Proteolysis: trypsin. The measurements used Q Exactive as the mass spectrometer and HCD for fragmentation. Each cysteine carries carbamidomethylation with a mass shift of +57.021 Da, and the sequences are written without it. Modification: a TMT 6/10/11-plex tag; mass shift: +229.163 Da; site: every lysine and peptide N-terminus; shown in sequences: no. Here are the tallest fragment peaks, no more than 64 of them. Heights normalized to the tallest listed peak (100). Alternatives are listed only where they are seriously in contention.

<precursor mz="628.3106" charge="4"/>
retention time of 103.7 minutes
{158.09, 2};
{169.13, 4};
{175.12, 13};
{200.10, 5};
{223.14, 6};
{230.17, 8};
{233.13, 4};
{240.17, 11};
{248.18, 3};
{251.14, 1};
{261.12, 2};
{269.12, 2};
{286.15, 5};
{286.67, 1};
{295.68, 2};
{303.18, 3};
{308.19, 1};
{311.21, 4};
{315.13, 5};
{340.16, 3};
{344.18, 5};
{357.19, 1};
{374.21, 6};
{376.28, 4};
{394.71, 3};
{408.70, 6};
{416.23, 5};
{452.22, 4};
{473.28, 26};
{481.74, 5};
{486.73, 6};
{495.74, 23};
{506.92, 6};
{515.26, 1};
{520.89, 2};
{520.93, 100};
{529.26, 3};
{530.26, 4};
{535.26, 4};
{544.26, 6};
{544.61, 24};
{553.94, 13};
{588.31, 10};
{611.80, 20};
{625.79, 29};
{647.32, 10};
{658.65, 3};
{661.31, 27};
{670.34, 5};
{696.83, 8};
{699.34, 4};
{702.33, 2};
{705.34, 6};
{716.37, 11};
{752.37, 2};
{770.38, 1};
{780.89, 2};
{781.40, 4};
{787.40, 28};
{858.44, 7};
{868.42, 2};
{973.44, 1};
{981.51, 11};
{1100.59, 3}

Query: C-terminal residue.
Residue: arginine (R).

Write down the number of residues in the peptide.
It contains 21 residues.

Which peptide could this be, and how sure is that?
1. ADRDESSPYAAM[Oxidation]LAAQDVAQR	near certain, 99%

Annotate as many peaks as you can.
y1-NH3 (158.09) | y1 (175.12) | internal AQ (200.10) | tag ion (230.17) | internal PY-CO (233.13) | internal PY (261.12) | y2-NH3 (286.15) | b3++ (286.67) | y2 (303.18) | internal AQD (315.13) | b4++ (344.18) | y3-NH3 (357.19) | y3 (374.21) | b5++ (408.70) | b2 (416.23) | b6++ (452.22) | y4 (473.28) | b7-H2O++ (486.73) | b7++ (495.74) | b8-H2O++ (535.26) | b8++ (544.26) | y5 (588.31) | b9++ (625.79) | b10++ (661.31) | b4-NH3 (670.34) | b11++ (696.83) | y6-NH3 (699.34) | y6 (716.37) | y14-NH3++ (752.37) | y7-NH3 (770.38) | y7 (787.40) | y8 (858.44) | b7-NH3 (973.44)

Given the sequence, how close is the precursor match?
The mass error is +2.5 ppm, as the calculated m/z is 628.3090.

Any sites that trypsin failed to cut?
1; cleavage was missed after R3.

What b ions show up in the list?
b2, b3, b4, b5, b6, b7, b8, b9, b10 and b11.